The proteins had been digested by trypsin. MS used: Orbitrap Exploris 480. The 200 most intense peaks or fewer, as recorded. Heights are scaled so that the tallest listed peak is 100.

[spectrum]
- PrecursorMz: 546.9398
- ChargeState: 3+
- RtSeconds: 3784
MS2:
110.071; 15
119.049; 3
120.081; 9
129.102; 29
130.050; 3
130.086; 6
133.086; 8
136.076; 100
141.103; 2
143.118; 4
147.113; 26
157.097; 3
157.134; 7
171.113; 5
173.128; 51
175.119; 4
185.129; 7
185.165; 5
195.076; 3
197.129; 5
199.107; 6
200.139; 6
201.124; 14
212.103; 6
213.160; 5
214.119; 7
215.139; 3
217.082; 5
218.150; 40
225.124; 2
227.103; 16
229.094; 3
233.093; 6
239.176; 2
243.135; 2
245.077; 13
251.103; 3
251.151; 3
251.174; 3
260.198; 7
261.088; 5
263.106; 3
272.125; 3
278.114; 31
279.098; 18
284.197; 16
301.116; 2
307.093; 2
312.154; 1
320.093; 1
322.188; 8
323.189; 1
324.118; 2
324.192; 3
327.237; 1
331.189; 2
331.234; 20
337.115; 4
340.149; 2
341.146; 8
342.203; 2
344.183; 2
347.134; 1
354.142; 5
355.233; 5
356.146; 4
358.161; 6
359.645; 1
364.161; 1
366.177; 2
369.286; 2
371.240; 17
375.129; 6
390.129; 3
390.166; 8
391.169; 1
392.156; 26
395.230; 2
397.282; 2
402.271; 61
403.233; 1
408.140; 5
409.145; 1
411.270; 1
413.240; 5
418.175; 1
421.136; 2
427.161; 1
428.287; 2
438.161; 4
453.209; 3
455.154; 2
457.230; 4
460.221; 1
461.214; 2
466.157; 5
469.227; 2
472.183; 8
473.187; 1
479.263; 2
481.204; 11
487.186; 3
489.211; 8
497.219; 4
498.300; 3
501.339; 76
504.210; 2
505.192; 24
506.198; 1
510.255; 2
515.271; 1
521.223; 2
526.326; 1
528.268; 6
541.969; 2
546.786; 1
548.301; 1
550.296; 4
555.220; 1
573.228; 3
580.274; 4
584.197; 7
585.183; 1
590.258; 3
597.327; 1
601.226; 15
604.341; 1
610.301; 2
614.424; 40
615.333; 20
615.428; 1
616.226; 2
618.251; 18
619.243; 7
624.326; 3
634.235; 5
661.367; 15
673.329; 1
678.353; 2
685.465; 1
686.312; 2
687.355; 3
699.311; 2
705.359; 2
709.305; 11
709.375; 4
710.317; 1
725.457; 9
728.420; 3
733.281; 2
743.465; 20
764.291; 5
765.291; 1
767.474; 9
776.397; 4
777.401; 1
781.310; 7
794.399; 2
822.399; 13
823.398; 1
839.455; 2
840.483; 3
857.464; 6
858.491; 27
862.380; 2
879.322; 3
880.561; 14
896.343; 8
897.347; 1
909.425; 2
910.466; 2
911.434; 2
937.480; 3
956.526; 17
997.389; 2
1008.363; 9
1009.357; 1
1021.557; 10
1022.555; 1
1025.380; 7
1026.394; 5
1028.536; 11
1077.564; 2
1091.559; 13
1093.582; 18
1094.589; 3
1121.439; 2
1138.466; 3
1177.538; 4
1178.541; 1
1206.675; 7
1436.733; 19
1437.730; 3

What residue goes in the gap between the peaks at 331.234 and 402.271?
Gap of 71.037 observed, consistent with residue mass 71.037 for alanine (A).

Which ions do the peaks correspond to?
y1-H2O: 129.102
y1-NH3: 130.086
Y immonium: 136.076
VA-CO internal: 143.118
y1: 147.113
AI-CO internal: 157.134
VA internal: 171.113
AI internal: 185.129
LV-CO internal: 185.165
PE-CO internal: 199.107
y2-H2O: 200.139
y2-NH3: 201.124
NP internal: 212.103
LV internal: 213.160
EL-CO internal: 215.139
DE-CO internal: 217.082
y2: 218.150
EL-H2O internal: 225.124
PE internal: 227.103
NN internal: 229.094
EL internal: 243.135
DE internal: 245.077
YD-CO internal: 251.103
y5^2: 251.174
b2-NH3: 261.088
b2: 278.114
YD internal: 279.098
LVA internal: 284.197
ELV-H2O internal: 324.192
y3: 331.234
DEL-H2O internal: 340.149
NPE internal: 341.146
ELV internal: 342.203
VAIA internal: 355.233
DEL internal: 358.161
a3: 364.161
b3-NH3: 375.129
EYD-H2O internal: 390.129
PEY internal: 390.166
PEY internal iso1: 391.169
b3: 392.156
LVAI internal: 397.282
y4: 402.271
EYD internal: 408.140
EYD internal iso1: 409.145
ELVA internal: 413.240
DELV internal: 457.230
a4: 461.214
b4-NH3: 472.183
b4-NH3 iso1: 473.187
b4: 489.211
y5: 501.339
NPEY internal: 504.210
PEYD internal: 505.192
PEYD internal iso1: 506.198
YDEL internal: 521.223
a5: 590.258
b5-NH3: 601.226
y6: 614.424
y6 iso1: 615.428
b5: 618.251
y11^2: 624.326
PEYDE internal: 634.235
y7-H2O: 725.457
y7: 743.465
b6-NH3: 764.291
b6-NH3 iso1: 765.291
b6: 781.310
y8-H2O: 840.483
y8: 858.491
b7-NH3: 879.322
b7: 896.343
b7 iso1: 897.347
a8: 997.389
b8-NH3: 1008.363
y9: 1021.557
y9 iso1: 1022.555
b8: 1025.380
b9-NH3: 1121.439
b9: 1138.466

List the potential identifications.
YNNPEYDELVAIAK
Confidence: 99%

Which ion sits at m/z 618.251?
m/z: 618.251 | Ion: b5 | Description: the first 5 residues (YNNPE), charge 1+

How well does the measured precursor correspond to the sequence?
Theoretical m/z = 546.9385, thus error = +2.4 ppm.

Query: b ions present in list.
b2, b3, b4, b5, b6, b7, b8 and b9.